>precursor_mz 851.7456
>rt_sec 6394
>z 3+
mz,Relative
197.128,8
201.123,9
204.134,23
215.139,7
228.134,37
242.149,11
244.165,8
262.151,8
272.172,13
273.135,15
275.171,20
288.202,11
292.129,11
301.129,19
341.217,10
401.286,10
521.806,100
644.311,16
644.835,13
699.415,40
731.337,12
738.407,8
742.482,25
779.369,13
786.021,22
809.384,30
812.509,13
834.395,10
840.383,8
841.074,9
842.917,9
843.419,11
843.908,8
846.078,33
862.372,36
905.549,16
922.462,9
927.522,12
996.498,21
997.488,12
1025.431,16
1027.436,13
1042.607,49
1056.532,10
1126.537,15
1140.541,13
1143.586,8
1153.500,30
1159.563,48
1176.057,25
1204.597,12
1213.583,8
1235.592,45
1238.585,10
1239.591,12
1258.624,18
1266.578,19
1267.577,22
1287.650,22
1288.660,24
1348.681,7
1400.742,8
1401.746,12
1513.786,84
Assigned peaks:
- y2, 204.134
- y3, 275.171
- y9, 996.498
- y10, 1159.563
- y11, 1287.650
- y12, 1400.742
- b6, 644.311
- b7, 731.337
- b8, 862.372
- b9, 1025.431
- b10, 1153.500
- b11, 1266.578
- b13²⁺, 779.369
- b14²⁺, 843.908
- y7-NH3, 699.415
- a11, 1238.585
- precursor-NH3³⁺, 846.078
- int LAG, 242.149
- a11 M+1, 1239.591
- b11 M+1, 1267.577
- y11 M+1, 1288.660
- y12 M+1, 1401.746
Match: SRAEAESMYQIKYEELQSLAGK with a sodium ion in place of a proton (+21.982 Da); the site is not settled (90%)
From protein: Keratin, type II cytoskeletal 8 (KRT8, P05787)
Location: 274-295

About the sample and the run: The study's record names Homo sapiens and Mus musculus. Proteolysis: trypsin. Spectrometer: Q Exactive.